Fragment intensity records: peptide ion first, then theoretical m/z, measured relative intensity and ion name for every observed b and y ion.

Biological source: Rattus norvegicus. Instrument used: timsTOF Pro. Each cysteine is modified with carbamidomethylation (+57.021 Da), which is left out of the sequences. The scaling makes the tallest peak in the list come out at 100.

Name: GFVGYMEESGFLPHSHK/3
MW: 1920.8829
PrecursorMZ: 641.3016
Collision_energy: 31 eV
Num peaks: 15
304.1656 47 b3
371.2037 41 y3
569.7856 36 y10(2+)
605.3154 59 y5
634.3069 45 y11(2+)
655.2908 29 b6
699.8271 66 y12(2+)
718.3995 33 y6
781.3588 52 y13(2+)
809.8696 100 y14(2+)
859.4037 58 y15(2+)
865.4679 37 y7
922.4894 41 y8
1138.5640 19 y10
1267.6066 25 y11

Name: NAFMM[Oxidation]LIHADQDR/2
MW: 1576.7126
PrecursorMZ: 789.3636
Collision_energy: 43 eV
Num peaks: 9
333.1557 56 b3
418.2045 75 y3
464.1962 45 b4
604.2686 72 y5
611.2316 75 b5
724.3157 42 b6
741.3275 61 y6
854.4115 100 y7
967.4955 56 y8

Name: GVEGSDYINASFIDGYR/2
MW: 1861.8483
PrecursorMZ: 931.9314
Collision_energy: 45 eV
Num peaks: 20
343.1612 21 b4
395.2037 100 y3
430.1932 33 b5
510.2307 59 y4
545.2202 5 b6
623.3148 39 y5
708.2835 13 b7
770.3832 45 y6
821.3676 57 b8
857.4152 61 y7
928.4523 36 y8
1006.4476 29 b10
1042.4952 30 y9
1093.4796 51 b11
1155.5793 40 y10
1240.5481 19 b12
1318.6426 40 y11
1433.6696 5 y12
1520.7017 35 y13
1577.7230 21 y14

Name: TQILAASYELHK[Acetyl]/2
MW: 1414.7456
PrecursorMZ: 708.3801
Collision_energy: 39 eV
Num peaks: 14
230.1135 89 b2
326.1823 100 y2
343.1976 56 b3
439.2664 53 y3
456.2816 79 b4
527.3188 92 b5
568.3090 88 y4
598.3559 69 b6
731.3723 59 y5
818.4043 99 y6
889.4414 69 y7
960.4785 81 y8
1073.5626 91 y9
1186.6466 71 y10